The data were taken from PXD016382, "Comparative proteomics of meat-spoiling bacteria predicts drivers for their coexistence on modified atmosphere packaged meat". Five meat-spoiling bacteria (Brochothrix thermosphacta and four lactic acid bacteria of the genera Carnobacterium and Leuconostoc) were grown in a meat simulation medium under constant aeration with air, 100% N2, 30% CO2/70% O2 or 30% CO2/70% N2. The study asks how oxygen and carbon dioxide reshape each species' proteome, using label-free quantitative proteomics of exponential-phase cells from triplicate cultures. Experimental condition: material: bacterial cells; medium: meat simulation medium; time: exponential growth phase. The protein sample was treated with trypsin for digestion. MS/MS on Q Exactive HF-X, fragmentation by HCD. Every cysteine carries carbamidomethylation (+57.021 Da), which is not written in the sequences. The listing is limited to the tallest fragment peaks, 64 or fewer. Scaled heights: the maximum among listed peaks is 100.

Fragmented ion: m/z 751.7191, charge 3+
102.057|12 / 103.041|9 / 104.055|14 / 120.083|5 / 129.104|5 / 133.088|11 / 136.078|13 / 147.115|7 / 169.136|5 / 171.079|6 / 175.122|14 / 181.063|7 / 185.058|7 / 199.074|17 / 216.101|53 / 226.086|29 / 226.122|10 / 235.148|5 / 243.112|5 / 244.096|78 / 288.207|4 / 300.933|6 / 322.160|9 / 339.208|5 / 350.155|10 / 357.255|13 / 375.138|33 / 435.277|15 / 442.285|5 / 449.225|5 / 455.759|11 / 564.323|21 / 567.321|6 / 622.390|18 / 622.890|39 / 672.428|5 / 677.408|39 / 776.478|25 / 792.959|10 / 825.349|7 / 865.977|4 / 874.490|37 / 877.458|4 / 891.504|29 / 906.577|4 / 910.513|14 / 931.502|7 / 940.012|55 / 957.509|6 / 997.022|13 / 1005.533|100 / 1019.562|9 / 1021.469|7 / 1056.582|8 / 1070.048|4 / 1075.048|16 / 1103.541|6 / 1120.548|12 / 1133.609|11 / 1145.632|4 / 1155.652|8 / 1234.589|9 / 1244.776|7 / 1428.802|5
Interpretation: NEMMYRPVVNQDVLEFIR - near certain, 99%
Mods: none | Chemical formula: C99H157N27O29S2 | Mass error: +12.1 ppm | Intensity explained: 70% | Cleavages seen: 16 of 17 | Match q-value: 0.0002 | Protein: tRNA 5-hydroxyuridine methyltransferase (trmR, A0A2R7ZVR2) | Location: 4-21 | Neutral mass: 2252.135 Da | Order not fixed by the main ion series: P7-V8
Interpreted peaks: 175.122 is y1; 288.207 is y2; 435.277 is y3; 564.323 is y4; 677.408 is y5; 339.208 is y5++; 776.478 is y6; 891.504 is y7; 1019.562 is y8; 1133.609 is y9; 1428.802 is y12; 792.959 is y13++; 874.490 is y14++; 940.012 is y15++; 1005.533 is y16++; 1070.048 is y17++; 244.096 is b2; 375.138 is b3; 825.349 is b6; 1021.469 is b8; 1120.548 is b9; 1234.589 is b10; 865.977 is y14-NH3++; 931.502 is y15-NH3++; 997.022 is y16-NH3++; 226.086 is b2-H2O; 216.101 is a2; 243.112 is NQ internal; 102.057 is immonium E; 104.055 is immonium M; 120.083 is immonium F; 136.078 is immonium Y